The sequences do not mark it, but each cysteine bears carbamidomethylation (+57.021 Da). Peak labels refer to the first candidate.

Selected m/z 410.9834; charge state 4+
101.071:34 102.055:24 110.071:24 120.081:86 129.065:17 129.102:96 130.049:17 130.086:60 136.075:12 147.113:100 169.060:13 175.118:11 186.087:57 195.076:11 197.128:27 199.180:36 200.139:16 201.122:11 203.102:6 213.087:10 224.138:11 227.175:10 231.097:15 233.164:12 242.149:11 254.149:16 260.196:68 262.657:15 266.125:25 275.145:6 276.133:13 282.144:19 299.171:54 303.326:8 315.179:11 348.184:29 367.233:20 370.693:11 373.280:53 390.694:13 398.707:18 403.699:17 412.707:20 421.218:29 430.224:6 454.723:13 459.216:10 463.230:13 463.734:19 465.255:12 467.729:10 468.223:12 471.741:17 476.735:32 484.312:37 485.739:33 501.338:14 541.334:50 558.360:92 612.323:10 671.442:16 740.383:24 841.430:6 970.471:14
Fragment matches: 147.113 y1, 260.196 y2, 373.280 y3, 501.338 y4, 558.360 y5, 671.442 y6, 200.139 b2, 465.255 b4, 612.323 b5, 740.383 b6, 370.693 b6²⁺, 841.430 b7, 421.218 b7²⁺, 970.471 b8, 485.739 b8²⁺, 129.102 y1-H2O, 130.086 y1-NH3, 484.312 y4-NH3, 541.334 y5-NH3, 412.707 b7-NH3²⁺, 476.735 b8-H2O²⁺, 186.087 internal-GQ, 199.180 internal-LL-CO, 203.102 internal-TE-CO, 213.087 internal-TE-H2O, 227.175 internal-LL, 231.097 internal-TE, 242.149 internal-QL, 266.125 internal-HQ, 276.133 internal-QF, 299.171 internal-IGQ, 101.071 immonium Q, 102.055 immonium E, 110.071 immonium H, 120.081 immonium F
Possible peptides: {"AKHQFQTEIGQLLK": "99%"}
Elemental formula: C74H121N21O21
Monoisotopic mass: 1639.9046 Da
Precursor mass error: -0.1 ppm
Intensity explained: 74%

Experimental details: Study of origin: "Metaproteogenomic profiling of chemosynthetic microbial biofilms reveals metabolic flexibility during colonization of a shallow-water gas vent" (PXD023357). Experimental condition: organism: microbial mat metagenome (Epsilon- and Gammaproteobacteria); material: filamentous microbial biofilm; setting: shallow-water marine gas vent, about 3 m depth; extract: total protein, Laemmli buffer and urea, in-gel trypsin digest; method: label-free nanoLC-MS/MS, C18, Q Exactive HF, data-dependent acquisition. The protein sample was treated with trypsin for digestion.